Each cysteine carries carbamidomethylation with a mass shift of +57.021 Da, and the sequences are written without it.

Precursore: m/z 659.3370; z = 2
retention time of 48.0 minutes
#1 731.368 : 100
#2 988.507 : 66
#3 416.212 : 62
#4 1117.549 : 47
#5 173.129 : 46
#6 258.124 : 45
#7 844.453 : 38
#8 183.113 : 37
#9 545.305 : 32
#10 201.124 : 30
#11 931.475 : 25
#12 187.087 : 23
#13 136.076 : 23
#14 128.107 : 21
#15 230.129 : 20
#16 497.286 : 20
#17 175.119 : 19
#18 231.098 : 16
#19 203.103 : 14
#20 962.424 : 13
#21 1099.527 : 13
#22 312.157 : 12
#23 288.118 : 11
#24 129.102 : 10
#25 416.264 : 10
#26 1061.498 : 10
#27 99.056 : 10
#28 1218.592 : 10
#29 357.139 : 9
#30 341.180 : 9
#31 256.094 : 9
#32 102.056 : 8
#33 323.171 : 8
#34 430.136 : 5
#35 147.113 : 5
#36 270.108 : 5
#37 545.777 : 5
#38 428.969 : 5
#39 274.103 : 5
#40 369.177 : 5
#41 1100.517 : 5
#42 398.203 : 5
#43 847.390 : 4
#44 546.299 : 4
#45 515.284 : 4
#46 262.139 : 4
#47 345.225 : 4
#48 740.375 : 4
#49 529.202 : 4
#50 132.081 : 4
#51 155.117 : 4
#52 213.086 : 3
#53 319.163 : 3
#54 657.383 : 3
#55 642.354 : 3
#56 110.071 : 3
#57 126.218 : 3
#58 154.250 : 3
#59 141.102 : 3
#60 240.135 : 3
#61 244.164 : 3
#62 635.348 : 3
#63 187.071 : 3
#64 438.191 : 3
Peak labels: y1 +R 175.119 | y3 +GL 345.225 | y4 +A 416.264 | y5 +E 545.305 | y7 +AD 731.368 | y8 +I 844.453 | y10 +GS 988.507 | y11 +E 1117.549 | y12 +T 1218.592 | b2 +VT 201.124 | y11-NH3 1100.517 | b2-H2O 183.113 | b3-H2O 312.157 | b4-H2O 369.177 | a2 173.129 | int. EG 187.071 | int. TE-CO 203.103 | int. TE-H2O 213.086 | int. TE 231.098 | int. EGS-H2O 256.094 | int. TEG-H2O 270.108 | int. EGS 274.103 | int. TEG 288.118 | E immonium 102.056
Peptide matches:
1) VTEGSIADEAGLR: 0.99
Modified residues: none
Theoretical neutral mass: 1316.6572 Da
Precursor mass error: +1.7 ppm
Explained intensity: 56%
Bonds covered: 9 of 12
Precursor neutral mass: 1316.659 Da

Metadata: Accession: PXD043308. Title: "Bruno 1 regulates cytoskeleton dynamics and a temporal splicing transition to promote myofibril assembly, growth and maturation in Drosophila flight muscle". This one is from Drosophila melanogaster. Recorded for this sample: material: flight muscle. Digest: trypsin. Tandem mass spectra were obtained on Q Exactive HF by means of HCD fragmentation.